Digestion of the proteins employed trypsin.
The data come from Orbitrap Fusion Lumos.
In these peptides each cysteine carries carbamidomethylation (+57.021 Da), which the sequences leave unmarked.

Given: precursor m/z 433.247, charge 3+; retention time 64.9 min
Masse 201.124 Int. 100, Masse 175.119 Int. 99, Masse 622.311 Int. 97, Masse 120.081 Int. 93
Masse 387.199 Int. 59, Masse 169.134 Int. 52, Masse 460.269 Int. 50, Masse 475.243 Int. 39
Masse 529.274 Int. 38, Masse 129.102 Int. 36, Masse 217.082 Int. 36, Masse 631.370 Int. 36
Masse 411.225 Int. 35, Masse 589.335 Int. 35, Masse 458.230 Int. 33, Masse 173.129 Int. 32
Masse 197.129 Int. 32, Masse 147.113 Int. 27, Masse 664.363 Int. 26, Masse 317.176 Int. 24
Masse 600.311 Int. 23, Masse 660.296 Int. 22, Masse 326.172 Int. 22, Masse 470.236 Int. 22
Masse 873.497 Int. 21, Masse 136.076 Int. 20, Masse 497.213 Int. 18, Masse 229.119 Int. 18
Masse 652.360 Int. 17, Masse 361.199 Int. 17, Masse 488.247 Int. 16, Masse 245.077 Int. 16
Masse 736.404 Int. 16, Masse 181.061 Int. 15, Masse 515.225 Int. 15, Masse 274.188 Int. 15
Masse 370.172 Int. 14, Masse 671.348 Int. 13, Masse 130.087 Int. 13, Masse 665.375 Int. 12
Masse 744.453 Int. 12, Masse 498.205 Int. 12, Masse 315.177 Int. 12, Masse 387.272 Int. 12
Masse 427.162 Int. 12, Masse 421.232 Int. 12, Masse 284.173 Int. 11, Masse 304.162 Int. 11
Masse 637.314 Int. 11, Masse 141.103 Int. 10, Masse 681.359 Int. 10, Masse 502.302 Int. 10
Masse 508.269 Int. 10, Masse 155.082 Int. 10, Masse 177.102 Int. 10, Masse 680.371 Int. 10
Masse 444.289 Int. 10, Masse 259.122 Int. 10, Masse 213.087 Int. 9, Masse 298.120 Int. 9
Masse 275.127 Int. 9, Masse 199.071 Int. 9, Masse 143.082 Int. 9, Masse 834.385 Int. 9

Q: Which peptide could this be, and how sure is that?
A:
* DLPVELPLHHK [99%]

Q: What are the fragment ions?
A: 201.12 -> a2, 129.10 -> y1-H2O, 631.37 -> y5, 147.11 -> y1, 326.17 -> b3, 873.50 -> y7, 229.12 -> b2, 130.09 -> y1-NH3, 744.45 -> y6, 421.23 -> y3, 284.17 -> y2
Probable second peptide in the scan: QWEAIAAAAPDR, charge 3, m/z 433.55; its peaks: 175.12 -> y1, 387.20 -> y3, 515.23 -> b4, 529.27 -> y5, 600.31 -> y6, 671.35 -> y7